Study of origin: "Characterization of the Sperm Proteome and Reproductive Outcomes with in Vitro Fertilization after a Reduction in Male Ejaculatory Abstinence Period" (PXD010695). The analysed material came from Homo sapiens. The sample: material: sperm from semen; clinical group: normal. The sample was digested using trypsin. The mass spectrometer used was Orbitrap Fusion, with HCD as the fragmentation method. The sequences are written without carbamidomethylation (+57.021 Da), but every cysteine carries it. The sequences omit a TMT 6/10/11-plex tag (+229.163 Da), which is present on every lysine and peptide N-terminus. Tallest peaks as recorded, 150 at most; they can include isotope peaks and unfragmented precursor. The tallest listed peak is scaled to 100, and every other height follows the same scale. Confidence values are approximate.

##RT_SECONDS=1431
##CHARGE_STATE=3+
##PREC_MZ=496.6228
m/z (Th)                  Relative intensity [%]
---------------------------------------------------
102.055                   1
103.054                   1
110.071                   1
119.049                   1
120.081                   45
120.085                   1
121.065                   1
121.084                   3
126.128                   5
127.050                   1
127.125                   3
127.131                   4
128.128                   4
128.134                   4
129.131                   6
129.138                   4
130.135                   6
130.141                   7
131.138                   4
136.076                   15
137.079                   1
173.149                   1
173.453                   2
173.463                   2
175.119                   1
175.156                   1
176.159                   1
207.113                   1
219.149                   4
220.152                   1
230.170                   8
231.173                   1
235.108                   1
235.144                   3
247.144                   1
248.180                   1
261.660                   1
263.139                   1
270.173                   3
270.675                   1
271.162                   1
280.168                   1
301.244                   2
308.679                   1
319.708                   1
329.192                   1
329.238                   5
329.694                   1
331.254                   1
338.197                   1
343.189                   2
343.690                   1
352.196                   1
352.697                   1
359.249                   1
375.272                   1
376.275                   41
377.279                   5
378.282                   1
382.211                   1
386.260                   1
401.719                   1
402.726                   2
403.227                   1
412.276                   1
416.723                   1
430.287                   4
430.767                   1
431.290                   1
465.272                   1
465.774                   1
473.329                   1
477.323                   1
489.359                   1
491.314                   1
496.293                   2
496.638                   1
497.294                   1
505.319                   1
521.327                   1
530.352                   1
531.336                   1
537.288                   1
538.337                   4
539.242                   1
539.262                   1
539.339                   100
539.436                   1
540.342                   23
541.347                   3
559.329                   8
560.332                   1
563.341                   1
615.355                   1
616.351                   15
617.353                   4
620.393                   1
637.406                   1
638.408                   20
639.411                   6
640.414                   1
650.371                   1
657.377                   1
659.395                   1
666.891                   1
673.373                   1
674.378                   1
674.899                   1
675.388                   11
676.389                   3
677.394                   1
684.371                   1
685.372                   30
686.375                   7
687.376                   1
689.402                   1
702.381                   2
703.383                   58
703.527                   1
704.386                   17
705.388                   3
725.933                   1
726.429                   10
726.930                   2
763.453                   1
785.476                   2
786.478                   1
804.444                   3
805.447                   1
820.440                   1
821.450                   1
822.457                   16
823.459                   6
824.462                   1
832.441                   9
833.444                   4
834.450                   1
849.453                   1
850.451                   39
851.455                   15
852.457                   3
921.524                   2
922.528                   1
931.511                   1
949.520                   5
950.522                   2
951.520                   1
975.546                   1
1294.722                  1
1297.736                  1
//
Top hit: VTEGSFVYK, 99%
Mods: only the fixed ones | Molecular formula: C64[13C]8H112N12[15N]2O19 | Theoretical neutral mass: 1486.8437 Da | Cleavages seen: 8 of 8 | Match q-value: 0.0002 | From protein: Rab GDP dissociation inhibitor beta (GDI2, P50395) | Location: 104-112 | Organism: Homo sapiens
Peak identities: 102.055 is imm E | 120.081 is imm F | 121.084 is imm F iso1 | 126.128 is reporter ion | 127.125 is reporter ion | 127.131 is reporter ion | 128.128 is reporter ion | 128.134 is reporter ion | 129.131 is reporter ion | 129.138 is reporter ion | 130.135 is reporter ion | 130.141 is reporter ion | 131.138 is reporter ion | 136.076 is imm Y | 137.079 is imm Y iso1 | 207.113 is int SF-CO | 219.149 is int FV-CO | 220.152 is int FV-CO iso1 | 230.170 is intact tag | 231.173 is intact tag iso1 | 235.108 is int SF | 235.144 is int VY-CO | 247.144 is int FV | 261.660 is y2-NH3++ | 263.139 is int VY | 270.173 is y2++ | 270.675 is y2++ iso1 | 301.244 is a1+ | 319.708 is y3++ | 329.238 is b1+ | 359.249 is y1-NH3+ | 376.275 is y1+ | 377.279 is y1+ iso1 | 378.282 is y1+ iso2 | 412.276 is b2-H2O+ | 430.287 is b2+ | 431.290 is b2+ iso1 | 465.272 is y6++ | 465.774 is y6++ iso1 | 521.327 is y2-H2O+ | 531.336 is a3+ | 539.339 is y2+ | 540.342 is y2+ iso1 | 541.347 is y2+ iso2 | 559.329 is b3+ | 560.332 is b3+ iso1 | 616.351 is b4+ | 617.353 is b4+ iso1 | 620.393 is y3-H2O+ | 638.408 is y3+ | 639.411 is y3+ iso1 | 640.414 is y3+ iso2 | 675.388 is a5+ | 676.389 is a5+ iso1 | 677.394 is a5+ iso2 | 685.372 is b5-H2O+ | 686.375 is b5-H2O+ iso1 | 687.376 is b5-H2O+ iso2 | 703.383 is b5+ | 704.386 is b5+ iso1 | 705.388 is b5+ iso2 | 785.476 is y4+ | 786.478 is y4+ iso1 | 822.457 is a6+ | 823.459 is a6+ iso1 | 824.462 is a6+ iso2 | 832.441 is b6-H2O+ | 833.444 is b6-H2O+ iso1 | 834.450 is b6-H2O+ iso2 | 850.451 is b6+ | 851.455 is b6+ iso1 | 852.457 is b6+ iso2 | 921.524 is a7+ | 922.528 is a7+ iso1 | 931.511 is b7-H2O+ | 949.520 is b7+ | 950.522 is b7+ iso1 | 951.520 is b7+ iso2